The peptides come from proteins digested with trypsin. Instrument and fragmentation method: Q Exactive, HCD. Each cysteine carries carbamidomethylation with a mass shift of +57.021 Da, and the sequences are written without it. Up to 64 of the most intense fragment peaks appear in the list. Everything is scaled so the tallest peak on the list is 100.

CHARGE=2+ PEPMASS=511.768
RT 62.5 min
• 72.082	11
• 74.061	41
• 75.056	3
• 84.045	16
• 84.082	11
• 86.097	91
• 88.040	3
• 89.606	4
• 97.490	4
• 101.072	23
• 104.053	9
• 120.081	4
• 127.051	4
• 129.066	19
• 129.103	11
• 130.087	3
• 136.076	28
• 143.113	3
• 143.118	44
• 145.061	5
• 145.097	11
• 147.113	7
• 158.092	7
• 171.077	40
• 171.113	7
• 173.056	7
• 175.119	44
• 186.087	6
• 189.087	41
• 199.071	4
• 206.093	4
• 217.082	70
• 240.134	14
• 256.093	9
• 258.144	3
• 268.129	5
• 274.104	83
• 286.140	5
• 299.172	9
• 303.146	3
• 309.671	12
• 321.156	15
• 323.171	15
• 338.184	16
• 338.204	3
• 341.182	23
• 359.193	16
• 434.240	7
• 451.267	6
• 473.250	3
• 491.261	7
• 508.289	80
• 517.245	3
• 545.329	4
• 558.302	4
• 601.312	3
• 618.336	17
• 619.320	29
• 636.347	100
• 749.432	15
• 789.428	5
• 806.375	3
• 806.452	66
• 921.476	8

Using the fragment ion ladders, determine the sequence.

Precursor m/z = 511.768, charge = 2+, neutral mass = 1021.521 Da.

y series (read from the C-terminus; start 19.018, water plus a proton):
y1 175.119: +156.101 = R
y2 338.184: +163.065 = Y
y3 451.267: +113.083 = L/I
y4 508.289: +57.022 = G
y5 636.347: +128.058 = Q
y6 749.432: +113.085 = L/I
y7 806.452: +57.020 = G
y8 921.476: +115.024 = D
Taking the last y ion from MH+ leaves 101.05 = T

In the b series, reading runs from the N-terminus and begins at a proton (1.007):
b2 217.082: +216.075 = a gap that fits D + T, or E + S (order open)
b3 274.104: +57.022 = G

Peptide match TDGIQGLYR; calc. mass 1021.519 Da. The mass differences alone cannot distinguish L from I.

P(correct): 99%
What each peak is:
mz,ion
636.347,y5
86.097,imm. L/I
274.104,b3
508.289,y4
217.082,b2
806.452,y7
175.119,y1
143.118,internal-GI-CO
74.061,a1
189.087,a2
619.320,y5-NH3
136.076,imm. Y
101.072,imm. Q
84.045,imm. Q-NH3
338.184,y2
749.432,y6
321.156,y2-NH3
256.093,b3-H2O
299.172,internal-GIQ
921.476,y8
171.113,internal-GI
491.261,y4-NH3
173.056,internal-DG
434.240,y3-NH3
158.092,y1-NH3
186.087,internal-QG
451.267,y3
286.140,internal-DGI
789.428,y7-NH3
145.061,internal-DG-CO
199.071,b2-H2O
88.040,imm. D